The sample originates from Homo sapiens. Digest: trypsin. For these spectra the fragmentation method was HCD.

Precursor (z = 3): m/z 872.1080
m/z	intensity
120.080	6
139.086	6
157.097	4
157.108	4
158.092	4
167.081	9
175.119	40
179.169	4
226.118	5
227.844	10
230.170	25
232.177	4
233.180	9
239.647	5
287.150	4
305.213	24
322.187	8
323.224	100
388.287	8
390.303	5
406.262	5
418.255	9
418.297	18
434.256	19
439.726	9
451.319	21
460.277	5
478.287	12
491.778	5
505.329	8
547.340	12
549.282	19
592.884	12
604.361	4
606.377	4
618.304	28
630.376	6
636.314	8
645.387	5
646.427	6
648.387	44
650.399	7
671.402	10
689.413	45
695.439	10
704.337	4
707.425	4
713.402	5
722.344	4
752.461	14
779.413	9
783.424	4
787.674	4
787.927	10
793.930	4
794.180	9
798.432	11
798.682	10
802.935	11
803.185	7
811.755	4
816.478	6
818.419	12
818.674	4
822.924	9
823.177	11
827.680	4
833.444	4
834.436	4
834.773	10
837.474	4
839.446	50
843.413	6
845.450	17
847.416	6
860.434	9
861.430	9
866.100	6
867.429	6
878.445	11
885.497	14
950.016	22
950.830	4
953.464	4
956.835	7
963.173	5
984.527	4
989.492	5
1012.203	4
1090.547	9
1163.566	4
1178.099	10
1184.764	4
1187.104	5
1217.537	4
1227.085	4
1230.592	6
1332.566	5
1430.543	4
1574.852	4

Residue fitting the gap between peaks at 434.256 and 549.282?
The spacing comes out at 115.026. That corresponds to aspartate (D), residue mass 115.027.

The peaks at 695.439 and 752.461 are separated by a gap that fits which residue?
Between the peaks lies a gap of 57.022, matching glycine (G), for which the residue mass is 57.021.

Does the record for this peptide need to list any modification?
Yes. To be listed: a TMTpro tag on the N-terminus, phosphorylation on S3, carbamidomethylation on C7, a TMTpro tag on K10 and a TMTpro tag on K14.

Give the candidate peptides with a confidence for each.
  [TMTpro]-EDS[Phospho]PQVC[Carbamidomethyl]DDK[TMTpro]GPFK[TMTpro], 99%

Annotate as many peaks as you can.
120.080 (imm. F), 305.213 (whole tag), 406.262 (a1), 434.256 (b1), 451.319 (y1), 549.282 (b2), 592.884 (y5++), 618.304 (b3-H3PO4), 650.399 (y6++), 695.439 (y3), 752.461 (y4), 779.413 (y8-NH3++), 787.927 (y8++), 839.446 (precursor-H3PO4+++), 843.413 (b5-H3PO4), 866.100 (precursor-H2O+++), 950.016 (y11++), 984.527 (y12-H3PO4++), 1184.764 (y5), 1217.537 (b8-H3PO4), 1332.566 (b9-H3PO4), 1430.543 (b9), 1574.852 (y8)